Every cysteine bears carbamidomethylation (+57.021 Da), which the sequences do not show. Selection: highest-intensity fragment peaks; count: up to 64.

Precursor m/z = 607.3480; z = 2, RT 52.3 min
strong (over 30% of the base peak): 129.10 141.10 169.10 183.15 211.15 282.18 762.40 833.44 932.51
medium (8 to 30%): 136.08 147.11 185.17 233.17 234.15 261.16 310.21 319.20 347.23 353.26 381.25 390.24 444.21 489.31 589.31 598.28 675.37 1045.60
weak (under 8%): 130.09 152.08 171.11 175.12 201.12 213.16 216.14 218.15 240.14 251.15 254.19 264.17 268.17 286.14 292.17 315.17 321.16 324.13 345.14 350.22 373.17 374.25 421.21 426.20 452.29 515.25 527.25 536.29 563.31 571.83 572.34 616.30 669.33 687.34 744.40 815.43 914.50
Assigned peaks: 147.11: y1; 218.15: y2; 319.20: y3; 390.24: y4; 489.31: y5; 675.37: y7; 762.40: y8; 833.44: y9; 932.51: y10; 1045.60: y11; 571.83: y12 2+; 169.10: b2; 282.18: b3; 381.25: b4; 452.29: b5; 129.10: y1-H2O; 130.09: y1-NH3; 201.12: y2-NH3; 744.40: y8-H2O; 815.43: y9-H2O; 914.50: y10-H2O; 264.17: b3-H2O; 141.10: a2; 254.19: a3; 353.26: a4; 171.11: VA internal; 183.15: PL-CO internal; 185.17: LV-CO internal; 211.15: PL internal; 213.16: LV internal; 286.14: GEV internal; 310.21: PLV internal; 315.17: VASG internal; 345.14: ASGE internal; 373.17: SGEV internal
Top hit: APLVASGEVATAK [almost certain, 99%]
Mass error: +8.3 ppm
Bond coverage: 11 of 12
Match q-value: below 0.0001
Measured neutral mass: 1212.681 Da
Order not shown by the fragments: G7-E8

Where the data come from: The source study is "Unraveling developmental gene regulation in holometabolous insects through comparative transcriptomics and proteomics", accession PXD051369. Source species: Bombyx mori. Proteolysis: trypsin. Tandem mass spectra were obtained on Orbitrap Exploris 480 by means of HCD fragmentation.